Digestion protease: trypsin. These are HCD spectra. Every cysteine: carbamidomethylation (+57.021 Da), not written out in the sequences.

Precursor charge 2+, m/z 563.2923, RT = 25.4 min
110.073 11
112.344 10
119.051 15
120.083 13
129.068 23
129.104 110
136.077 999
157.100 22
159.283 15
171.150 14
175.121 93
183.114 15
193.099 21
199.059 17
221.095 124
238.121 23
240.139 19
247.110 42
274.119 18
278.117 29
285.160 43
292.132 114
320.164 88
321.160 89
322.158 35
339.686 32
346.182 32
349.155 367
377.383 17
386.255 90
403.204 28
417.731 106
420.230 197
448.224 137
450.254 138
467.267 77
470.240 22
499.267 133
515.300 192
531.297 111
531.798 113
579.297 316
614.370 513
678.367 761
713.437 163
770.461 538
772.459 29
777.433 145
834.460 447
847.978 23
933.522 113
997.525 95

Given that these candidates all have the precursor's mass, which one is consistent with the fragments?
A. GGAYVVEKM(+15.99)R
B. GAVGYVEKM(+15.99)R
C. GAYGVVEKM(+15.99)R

Best fit: C

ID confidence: 0.99
Annotated peaks: 136.077 [imm. Y], 678.367 [y5], 770.461 [y7-CH4SO], 614.370 [y5-CH4SO], 834.460 [y7], 349.155 [b4], 579.297 [y4], 420.230 [a5], 515.300 [y4-CH4SO], 713.437 [y6-CH4SO], 777.433 [y6], 450.254 [y3], 448.224 [b5], 499.267 [y8++], 221.095 [YG internal], 292.132 [b3], 531.798 [p-CH4SO++ isotope], 933.522 [y8-CH4SO], 531.297 [p-CH4SO++], 129.104 [GV-CO internal], 417.731 [y7++], 997.525 [y8], 175.121 [y1], 386.255 [y3-CH4SO], 321.160 [a4], 320.164 [YGV internal], 467.267 [y8-CH4SO++], 322.158 [y2], 339.686 [y5++], 129.068 [b2], 157.100 [GV internal], 193.099 [YG-CO internal], 274.119 [b3-H2O]